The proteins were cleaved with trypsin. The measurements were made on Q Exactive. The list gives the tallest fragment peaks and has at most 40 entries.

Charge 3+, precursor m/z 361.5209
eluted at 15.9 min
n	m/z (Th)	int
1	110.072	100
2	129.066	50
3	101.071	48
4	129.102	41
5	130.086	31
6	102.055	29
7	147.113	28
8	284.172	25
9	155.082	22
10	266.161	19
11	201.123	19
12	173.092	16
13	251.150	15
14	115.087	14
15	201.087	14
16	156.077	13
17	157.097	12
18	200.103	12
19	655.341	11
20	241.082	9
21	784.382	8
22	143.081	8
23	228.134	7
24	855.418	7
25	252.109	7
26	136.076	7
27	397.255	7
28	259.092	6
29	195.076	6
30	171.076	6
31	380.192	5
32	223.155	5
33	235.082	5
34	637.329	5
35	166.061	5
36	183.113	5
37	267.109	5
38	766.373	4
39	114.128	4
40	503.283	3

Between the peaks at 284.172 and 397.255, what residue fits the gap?
The interval measures 113.083 and matches leucine or isoleucine (L/I), residue mass 113.084.

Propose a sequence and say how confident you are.
VGAAEEELHK (99%)

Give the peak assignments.
110.07 → immonium H
129.07 → int GA
101.07 → int GA-CO
129.10 → a2
130.09 → y1-NH3
102.06 → immonium E
147.11 → y1
284.17 → y2
266.16 → y2-H2O
173.09 → int AE-CO
251.15 → int LH
115.09 → int AA-CO
201.09 → int AE
157.10 → b2
200.10 → int GAA
655.34 → y5
241.08 → int EE-H2O
784.38 → y6
143.08 → int AA
228.13 → b3
855.42 → y7
397.26 → y3
259.09 → int EE
380.19 → int ELH
223.16 → int LH-CO
637.33 → y5-H2O
766.37 → y6-H2O

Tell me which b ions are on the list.
b2 and b3.

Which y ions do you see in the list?
y1, y2, y3, y5, y6 and y7.

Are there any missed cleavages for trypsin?
No missed sites.

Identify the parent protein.
Ribosome-binding protein 1 (Rrbp1, Q99PL5), residues 1359 to 1368.